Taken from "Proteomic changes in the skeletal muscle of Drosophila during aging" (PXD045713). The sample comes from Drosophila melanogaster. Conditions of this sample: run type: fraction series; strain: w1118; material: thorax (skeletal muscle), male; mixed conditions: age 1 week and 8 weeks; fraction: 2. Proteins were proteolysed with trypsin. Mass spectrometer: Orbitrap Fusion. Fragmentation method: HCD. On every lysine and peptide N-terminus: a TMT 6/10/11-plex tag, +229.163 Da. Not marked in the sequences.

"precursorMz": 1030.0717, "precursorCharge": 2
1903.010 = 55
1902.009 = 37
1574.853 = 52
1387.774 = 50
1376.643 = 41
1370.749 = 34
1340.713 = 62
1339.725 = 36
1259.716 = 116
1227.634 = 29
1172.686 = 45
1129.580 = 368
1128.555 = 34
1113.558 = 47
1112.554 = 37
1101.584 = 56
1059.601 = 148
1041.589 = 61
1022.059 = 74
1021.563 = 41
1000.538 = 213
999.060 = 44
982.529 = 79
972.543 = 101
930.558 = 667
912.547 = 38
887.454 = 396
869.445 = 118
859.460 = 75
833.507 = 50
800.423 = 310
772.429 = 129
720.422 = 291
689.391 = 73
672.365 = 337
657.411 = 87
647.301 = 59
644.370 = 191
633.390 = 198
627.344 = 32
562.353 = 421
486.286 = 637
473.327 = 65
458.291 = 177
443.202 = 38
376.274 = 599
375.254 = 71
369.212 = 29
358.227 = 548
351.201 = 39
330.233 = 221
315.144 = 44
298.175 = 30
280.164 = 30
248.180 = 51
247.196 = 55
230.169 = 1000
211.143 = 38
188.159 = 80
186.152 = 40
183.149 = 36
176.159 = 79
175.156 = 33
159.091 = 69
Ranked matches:
- QQWQSIEPLSAWK - 99%
Modified residues: only the fixed ones
Chemical formula: C90[13C]8H149N21[15N]2O25
Error: -0.8 ppm
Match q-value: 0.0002
Measured neutral mass: 2058.129 Da
Order not fixed by the main ion series: none
Ions assigned: 159.091 [imm(W)], 183.149 [internal PL-28], 211.143 [internal PL], 230.169 [whole tag], 280.164 [internal PLS-18], 298.175 [internal PLS], 315.144 [internal QW], 330.233 [a1], 358.227 [b1], 369.212 [internal PLSA], 376.274 [y1], 443.202 [internal QWQ], 458.291 [a2], 486.286 [b2], 562.353 [y2], 633.390 [y3], 644.370 [a3], 672.365 [b3], 720.422 [y4], 772.429 [a4], 800.423 [b4], 833.507 [y5], 859.460 [a5], 869.445 [b5-18], 887.454 [b5], 912.547 [y6-18], 930.558 [y6], 972.543 [a6], 982.529 [b6-18], 1000.538 [b6], 1021.563 [parent-17^2], 1022.059 [parent-17^2+i], 1041.589 [y7-18], 1059.601 [y7], 1101.584 [a7], 1112.554 [b7-17], 1113.558 [b7-17+i], 1129.580 [b7], 1172.686 [y8], 1259.716 [y9], 1339.725 [b9], 1370.749 [y10-17], 1387.774 [y10]